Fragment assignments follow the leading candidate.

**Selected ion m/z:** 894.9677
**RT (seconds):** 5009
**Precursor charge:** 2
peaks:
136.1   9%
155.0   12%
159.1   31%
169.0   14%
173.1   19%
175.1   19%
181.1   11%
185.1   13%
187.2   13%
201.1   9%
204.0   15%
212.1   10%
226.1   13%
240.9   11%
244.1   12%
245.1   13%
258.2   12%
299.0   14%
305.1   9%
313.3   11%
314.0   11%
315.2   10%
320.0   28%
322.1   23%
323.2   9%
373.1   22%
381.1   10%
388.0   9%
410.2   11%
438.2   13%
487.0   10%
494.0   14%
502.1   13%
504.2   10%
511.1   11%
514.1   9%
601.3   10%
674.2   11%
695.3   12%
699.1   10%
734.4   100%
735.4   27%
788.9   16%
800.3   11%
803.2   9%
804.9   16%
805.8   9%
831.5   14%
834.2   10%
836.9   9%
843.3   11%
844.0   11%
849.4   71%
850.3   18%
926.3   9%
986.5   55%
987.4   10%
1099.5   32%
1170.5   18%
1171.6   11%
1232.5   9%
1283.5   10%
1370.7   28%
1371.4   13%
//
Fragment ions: y1 at 175.1 | y2 at 322.1 | y6 at 734.4 | y7 at 849.4 | y8 at 986.5 | y9 at 1099.5 | y10 at 1170.5 | y11 at 1283.5 | y12 at 1370.7 | b2 at 173.1 | b3 at 320.0 | b8 at 803.2 | y2-NH3 at 305.1 | b2-H2O at 155.0 | b6-H2O at 601.3 | y7 M+1 at 850.3 | y8 M+1 at 987.4 | y10 M+1 at 1171.6
Call: GDFVSLALHN(deam)GLLEFR
Probability correct: 98%
Alternative assignments: none in contention
Modified residues: deamidation on N10
Chemical formula: C82H125N21O24
Bonds covered: 11 of 15
Neutral mass: 1787.921 Da

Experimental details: Protein cleavage by trypsin. Fragmentation method: HCD. Expect fragment mass errors of up to 0.5 m/z.